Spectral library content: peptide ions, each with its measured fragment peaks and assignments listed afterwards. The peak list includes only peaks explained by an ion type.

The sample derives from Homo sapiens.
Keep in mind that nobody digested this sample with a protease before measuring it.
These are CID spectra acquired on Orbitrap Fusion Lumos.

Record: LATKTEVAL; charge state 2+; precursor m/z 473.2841
132.102=2 = y1;
157.133=12 = a2;
185.128=19 = b2;
203.139=36 = y2;
283.175=2 = internal ATK-H2O;
286.175=2 = b3;
301.186=5 = internal ATK;
302.208=3 = y3;
363.211=7 = b7-H2O++;
372.218=30 = b7++;
396.260=2 = b4-H2O;
398.731=67 = b8-H2O++;
407.736=43 = b8++;
458.261=2 = internal KTEV;
532.297=3 = y5;
626.351=3 = b6-H2O;
644.361=9 = b6;
660.393=7 = y6;
725.419=49 = b7-H2O;
743.429=61 = b7;
761.439=98 = y7;
796.455=83 = b8-H2O;
814.466=100 = b8;
832.474=6 = y8
Estimated probability: 0.99

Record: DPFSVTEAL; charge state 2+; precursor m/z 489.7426
203.139=8 = y2;
332.182=2 = y3;
360.155=1 = b3;
433.228=26 = y4;
528.245=16 = b5-H2O;
546.255=18 = b5;
647.304=5 = b6;
758.336=3 = b7-H2O;
776.345=23 = b7;
829.374=3 = b8-H2O;
847.382=100 = b8
Estimated probability: 0.99

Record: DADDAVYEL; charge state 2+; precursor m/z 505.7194
243.133=4 = y2-H2O;
261.144=3 = y2;
424.207=77 = y3;
488.160=9 = b5;
523.275=5 = y4;
569.219=2 = b6-H2O;
587.230=100 = b6;
750.292=11 = b7;
861.324=2 = b8-H2O;
879.334=24 = b8
Estimated probability: 0.99

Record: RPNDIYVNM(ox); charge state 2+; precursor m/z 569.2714
263.069=7 = y2-NH3;
280.095=37 = y2;
362.137=5 = y3-NH3;
379.164=6 = y3;
542.228=16 = y4;
596.314=22 = b5;
759.379=39 = b6;
858.445=100 = b7;
972.484=26 = b8
Estimated probability: 0.99